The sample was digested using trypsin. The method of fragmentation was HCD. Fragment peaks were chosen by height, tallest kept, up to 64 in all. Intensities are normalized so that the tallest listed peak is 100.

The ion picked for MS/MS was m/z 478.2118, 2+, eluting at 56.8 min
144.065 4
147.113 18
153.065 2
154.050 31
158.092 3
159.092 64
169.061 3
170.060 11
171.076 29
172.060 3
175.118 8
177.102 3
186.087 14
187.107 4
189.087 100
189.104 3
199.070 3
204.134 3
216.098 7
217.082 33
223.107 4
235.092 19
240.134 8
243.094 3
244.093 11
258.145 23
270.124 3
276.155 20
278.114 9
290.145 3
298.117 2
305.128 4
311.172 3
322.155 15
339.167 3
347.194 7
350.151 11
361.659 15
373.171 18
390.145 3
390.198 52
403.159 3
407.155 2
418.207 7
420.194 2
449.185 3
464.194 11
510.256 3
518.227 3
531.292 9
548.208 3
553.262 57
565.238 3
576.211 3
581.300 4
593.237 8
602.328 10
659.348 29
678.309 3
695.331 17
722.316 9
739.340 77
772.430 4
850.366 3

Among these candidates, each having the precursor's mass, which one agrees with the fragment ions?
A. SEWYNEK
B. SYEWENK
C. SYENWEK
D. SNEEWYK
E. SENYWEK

A, i.e. SEWYNEK. Matching the b and y ions to the spectrum gives 7 for A, 2 for B, 2 for C, 1 for D and 4 for E.

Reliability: 99%
Explained peaks: 147.113 [y1], 159.092 [imm. W], 189.087 [a2], 199.070 [b2-H2O], 216.098 [internal NE-CO], 217.082 [b2], 244.093 [internal NE], 258.145 [y2-H2O], 276.155 [y2], 278.114 [internal YN], 322.155 [internal WY-CO], 350.151 [internal WY], 361.659 [y5-NH3²⁺], 373.171 [y3-NH3], 390.198 [y3], 403.159 [b3], 407.155 [internal YNE], 464.194 [internal WYN], 548.208 [b4-H2O], 553.262 [y4], 593.237 [internal EWYN], 722.316 [y5-NH3], 739.340 [y5], 850.366 [y6-H2O]